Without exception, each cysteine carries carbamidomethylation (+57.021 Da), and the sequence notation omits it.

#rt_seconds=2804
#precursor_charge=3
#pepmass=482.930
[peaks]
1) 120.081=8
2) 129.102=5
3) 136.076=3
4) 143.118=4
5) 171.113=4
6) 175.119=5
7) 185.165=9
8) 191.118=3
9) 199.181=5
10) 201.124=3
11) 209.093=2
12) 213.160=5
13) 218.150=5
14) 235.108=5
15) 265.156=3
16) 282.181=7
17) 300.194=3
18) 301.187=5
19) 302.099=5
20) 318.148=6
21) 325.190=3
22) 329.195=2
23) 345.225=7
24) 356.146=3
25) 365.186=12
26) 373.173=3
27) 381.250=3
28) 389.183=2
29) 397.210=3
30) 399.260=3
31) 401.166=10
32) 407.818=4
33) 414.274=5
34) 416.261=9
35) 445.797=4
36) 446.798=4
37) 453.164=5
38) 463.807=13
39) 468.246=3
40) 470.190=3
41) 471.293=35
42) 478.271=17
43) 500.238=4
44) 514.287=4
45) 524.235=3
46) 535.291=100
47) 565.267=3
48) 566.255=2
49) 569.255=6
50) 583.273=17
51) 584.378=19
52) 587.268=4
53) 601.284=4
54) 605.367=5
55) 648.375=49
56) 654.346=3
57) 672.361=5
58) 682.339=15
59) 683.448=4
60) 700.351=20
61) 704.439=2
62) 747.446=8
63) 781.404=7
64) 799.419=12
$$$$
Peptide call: VGEDVSLVLGIM[Oxidation]AK
ID confidence: 90%
Formula: C63H111N15O21S
Intensity explained: 74%
From protein: NLR family member X1 (NLRX1, Q86UT6)
Position in protein: 529-542
Neutral mass: 1445.768 Da
Stretches of unproven order: V1-D4, A13-K14
What each peak is: 129.102 [a2]; 143.118 [LG-CO internal]; 171.113 [LG internal]; 185.165 [LV-CO internal]; 201.124 [y2-NH3]; 213.160 [LV internal]; 218.150 [y2]; 282.181 [VSL-H2O internal]; 300.194 [VSL internal]; 301.187 [y3-CH4SO]; 302.099 [GED internal]; 318.148 [GIM[Oxidation] internal]; 365.186 [y3]; 373.173 [a4]; 389.183 [GIM[Oxidation]A internal]; 399.260 [VSLV internal]; 401.166 [b4]; 414.274 [y4-CH4SO]; 471.293 [y5-CH4SO]; 478.271 [y4]; 500.238 [b5]; 535.291 [y5]; 569.255 [b6-H2O]; 584.378 [y6-CH4SO]; 587.268 [b6]; 648.375 [y6]; 672.361 [a7]; 682.339 [b7-H2O]; 683.448 [y7-CH4SO]; 700.351 [b7]; 747.446 [y7]; 781.404 [b8-H2O]; 799.419 [b8]

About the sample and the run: Sample source (organism): Homo sapiens. The protein sample was treated with trypsin for digestion. Fragmentation | HCD.